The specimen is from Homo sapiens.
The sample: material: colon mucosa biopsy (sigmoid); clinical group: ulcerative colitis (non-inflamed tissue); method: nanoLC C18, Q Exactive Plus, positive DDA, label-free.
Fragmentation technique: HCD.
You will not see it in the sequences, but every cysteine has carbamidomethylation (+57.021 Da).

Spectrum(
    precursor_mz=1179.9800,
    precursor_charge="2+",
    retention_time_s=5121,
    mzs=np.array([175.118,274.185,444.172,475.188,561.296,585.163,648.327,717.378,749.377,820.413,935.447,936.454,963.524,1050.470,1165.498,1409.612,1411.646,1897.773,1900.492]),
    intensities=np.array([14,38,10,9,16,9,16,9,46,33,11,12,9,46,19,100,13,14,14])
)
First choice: SSTDANGDSNPFDDDATSGTEVR via the M+1 peak (about even, 45%); else SSTDAN(+0.98)GDSNPFDDDATSGTEVR (about even, 40%); else SSTDANGDSN(+0.98)PFDDDATSGTEVR (less likely, 5%)
Protein match: Protein kinase C and casein kinase substrate in neurons protein 2 (PACSIN2, Q9UNF0)
Protein positions: 408-430
Organism: Homo sapiens
Precursor neutral mass: 2357.945 Da (M+1 peak)
Annotated peaks, taking the likeliest candidate:
m/z 175.12: y1
m/z 274.19: y2
m/z 444.17: b5-H2O
m/z 561.30: y5
m/z 648.33: y6
m/z 749.38: y7
m/z 820.41: y8
m/z 935.45: y9
m/z 936.45: y9 13C
m/z 1050.47: y10
m/z 1165.50: y11
m/z 1409.61: y13